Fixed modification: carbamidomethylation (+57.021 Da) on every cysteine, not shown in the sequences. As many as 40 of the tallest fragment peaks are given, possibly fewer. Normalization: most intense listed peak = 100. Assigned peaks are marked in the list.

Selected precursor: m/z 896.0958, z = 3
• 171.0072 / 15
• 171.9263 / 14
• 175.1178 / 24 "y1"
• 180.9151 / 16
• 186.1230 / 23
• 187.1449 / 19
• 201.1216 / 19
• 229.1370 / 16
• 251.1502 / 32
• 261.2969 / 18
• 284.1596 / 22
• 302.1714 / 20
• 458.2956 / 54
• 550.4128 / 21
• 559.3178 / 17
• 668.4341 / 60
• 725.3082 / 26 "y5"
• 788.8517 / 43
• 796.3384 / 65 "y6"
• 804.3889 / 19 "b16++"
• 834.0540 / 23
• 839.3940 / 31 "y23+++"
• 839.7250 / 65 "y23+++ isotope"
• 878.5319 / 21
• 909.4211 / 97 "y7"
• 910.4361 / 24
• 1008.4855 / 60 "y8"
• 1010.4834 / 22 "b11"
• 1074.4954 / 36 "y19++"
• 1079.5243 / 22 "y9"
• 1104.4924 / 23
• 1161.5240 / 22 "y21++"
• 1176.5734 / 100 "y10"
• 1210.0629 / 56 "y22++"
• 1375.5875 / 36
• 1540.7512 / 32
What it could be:
* IGPPSSPSATDKEENPAVLAENCFR - 90%
Theoretical neutral mass: 2685.2704 Da
Backbone bonds with an ion: 12 of 24
Protein match: Protein EFR3 homolog A (EFR3A, Q14156)
Measured neutral mass: 2685.266 Da
Order taken from the database: I1-G2, P7-D11, K12-N15, E21-F24

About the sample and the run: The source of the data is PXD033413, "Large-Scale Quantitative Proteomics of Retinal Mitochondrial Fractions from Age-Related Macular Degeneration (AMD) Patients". The sample is from Homo sapiens. Conditions of this sample: material: retinal pigment epithelium, organelle-enriched fraction; clinical group: no AMD (Minnesota Grading System stage 1). The digest was prepared with trypsin. Recorded on Orbitrap Fusion Lumos.